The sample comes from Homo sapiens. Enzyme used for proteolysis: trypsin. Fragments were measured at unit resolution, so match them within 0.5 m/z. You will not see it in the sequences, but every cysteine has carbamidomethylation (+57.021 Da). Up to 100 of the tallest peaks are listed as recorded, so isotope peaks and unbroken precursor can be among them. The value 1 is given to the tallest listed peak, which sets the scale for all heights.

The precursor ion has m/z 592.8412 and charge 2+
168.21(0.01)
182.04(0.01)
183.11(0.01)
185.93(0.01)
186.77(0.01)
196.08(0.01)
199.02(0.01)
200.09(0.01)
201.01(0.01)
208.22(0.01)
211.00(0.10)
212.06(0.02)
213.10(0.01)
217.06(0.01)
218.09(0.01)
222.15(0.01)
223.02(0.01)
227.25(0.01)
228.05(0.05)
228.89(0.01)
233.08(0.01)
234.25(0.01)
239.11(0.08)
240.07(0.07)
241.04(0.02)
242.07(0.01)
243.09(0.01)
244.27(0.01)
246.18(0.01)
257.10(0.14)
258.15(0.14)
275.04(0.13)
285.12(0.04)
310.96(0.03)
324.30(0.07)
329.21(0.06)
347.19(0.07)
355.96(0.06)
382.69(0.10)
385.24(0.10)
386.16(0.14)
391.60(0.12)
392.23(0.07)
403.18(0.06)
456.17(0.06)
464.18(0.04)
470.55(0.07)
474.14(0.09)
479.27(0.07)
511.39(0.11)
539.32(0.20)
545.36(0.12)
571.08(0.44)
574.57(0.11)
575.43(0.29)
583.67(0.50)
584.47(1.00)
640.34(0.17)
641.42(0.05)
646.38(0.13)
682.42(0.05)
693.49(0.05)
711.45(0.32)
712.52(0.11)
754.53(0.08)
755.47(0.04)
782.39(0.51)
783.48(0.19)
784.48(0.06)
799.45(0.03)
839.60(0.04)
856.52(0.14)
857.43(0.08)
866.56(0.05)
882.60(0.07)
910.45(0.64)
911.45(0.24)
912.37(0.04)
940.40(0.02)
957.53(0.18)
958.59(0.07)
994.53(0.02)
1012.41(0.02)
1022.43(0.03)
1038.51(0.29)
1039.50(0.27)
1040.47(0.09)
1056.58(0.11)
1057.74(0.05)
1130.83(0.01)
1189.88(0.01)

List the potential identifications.
ARTPLTAAQQK
Estimated probability: 99%

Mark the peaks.
y2 +QK at 275.04; y3 +Q at 403.18; y4 +A at 474.14; y5 +A at 545.36; y6 +T at 646.38; y8 +PL at 856.52; y9 +T at 957.53; y9++ at 479.27; b2 +AR at 228.05; b3 +T at 329.21; b5 +PL at 539.32; b6 +T at 640.34; b7 +A at 711.45; b8 +A at 782.39; b9 +Q at 910.45; b10 +Q at 1038.51; y2-H2O at 257.10; y3-H2O at 385.24; y3-NH3 at 386.16; y4-H2O at 456.17; b2-NH3 at 211.00; b7-H2O at 693.49; a8 at 754.53; a9 at 882.60; parent-H2O++ at 583.67; b6 iso1 at 641.42; b7 iso1 at 712.52; b8 iso1 at 783.48; y8 iso1 at 857.43; b9 iso1 at 911.45; y9 iso1 at 958.59